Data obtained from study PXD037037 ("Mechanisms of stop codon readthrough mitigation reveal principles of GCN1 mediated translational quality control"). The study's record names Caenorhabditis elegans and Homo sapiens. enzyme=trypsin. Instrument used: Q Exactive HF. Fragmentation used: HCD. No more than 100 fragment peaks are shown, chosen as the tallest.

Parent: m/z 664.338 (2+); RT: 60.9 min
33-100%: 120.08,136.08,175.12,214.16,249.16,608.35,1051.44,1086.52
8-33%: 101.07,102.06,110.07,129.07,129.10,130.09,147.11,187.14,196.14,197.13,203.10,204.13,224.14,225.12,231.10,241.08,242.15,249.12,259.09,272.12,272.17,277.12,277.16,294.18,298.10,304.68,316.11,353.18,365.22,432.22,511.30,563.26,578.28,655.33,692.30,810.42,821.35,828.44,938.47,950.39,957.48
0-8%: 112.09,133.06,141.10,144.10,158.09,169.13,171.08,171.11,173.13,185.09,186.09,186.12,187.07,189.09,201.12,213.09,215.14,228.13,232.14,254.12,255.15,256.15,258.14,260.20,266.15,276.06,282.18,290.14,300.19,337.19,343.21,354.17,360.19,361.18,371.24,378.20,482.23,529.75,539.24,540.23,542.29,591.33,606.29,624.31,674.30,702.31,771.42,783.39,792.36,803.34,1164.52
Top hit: QIEEGYPPAAPR, high
Modified residues: none | Molecular formula: C59H90N16O19 | Cleavages seen: 9 of 11 | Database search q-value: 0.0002 | Species: Caenorhabditis elegans | Observed mass: 1326.661 Da | Stretches of unproven order: Q1-I2, P8-A9
Labelled peaks: 101.07 (a(1)) | 102.06 (Imm-E) | 112.09 (Imm-R-NH3) | 136.08 (Imm-Y) | 158.09 (y(1)-NH3) | 175.12 (y(1)) | 214.16 (a(2)) | 224.14 (b(2)-H2O) | 225.12 (b(2)-NH3) | 242.15 (b(2)) | 255.15 (y(2)-NH3) | 266.15 (int(PPA)) | 272.17 (y(2)) | 298.10 (int(EEG-H2O)) | 304.68 (y(6)++) | 316.11 (int(EEG)) | 337.19 (int(PPAA)) | 343.21 (y(3)) | 353.18 (b(3)-H2O) | 354.17 (b(3)-NH3) | 482.23 (b(4)-H2O) | 511.30 (y(5)) | 539.24 (b(5)-H2O) | 540.23 (b(5)-NH3) | 591.33 (y(6)-NH3) | 608.35 (y(6)) | 655.33 (parent-H2O++) | 702.31 (b(6)-H2O) | 771.42 (y(7)) | 828.44 (y(8)) | 957.48 (y(9)) | 1086.52 (y(10))
Another precursor seems to contribute: YLTEEEMAADR [z=2] - 277.16 (b(2)) | 361.18 (y(3)) | 378.20 (b(3)) | 432.22 (y(4)) | 563.26 (y(5)) | 692.30 (y(6)) | 821.35 (y(7)) | 950.39 (y(8)) | 1051.44 (y(9)) | 1164.52 (y(10))